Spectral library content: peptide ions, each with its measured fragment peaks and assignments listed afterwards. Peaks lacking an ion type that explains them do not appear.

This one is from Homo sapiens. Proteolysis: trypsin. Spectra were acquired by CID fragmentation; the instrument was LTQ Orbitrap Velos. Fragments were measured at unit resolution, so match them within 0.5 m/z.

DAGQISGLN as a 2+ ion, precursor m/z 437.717
133.08 12 y1
303.19 16 y3
372.22 25 b4
390.22 100 y4
391.18 10 y4 M+1
428.60 60 prec-H2O(2+)
468.29 8 b5-NH3
485.20 92 b5
503.25 27 y5
572.30 23 b6
725.38 5 b8-NH3
742.37 51 b8
743.41 5 b8 M+1
How sure: fairly confident

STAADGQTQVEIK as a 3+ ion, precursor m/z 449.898
189.05 12 b2
389.23 6 y3
423.39 7 y7(2+)
428.27 7 b5-H2O
488.34 10 y4
571.36 100 y11-H2O(2+)
580.37 18 y11(2+)
601.29 12 b12(2+)
616.44 10 y5
How sure: confident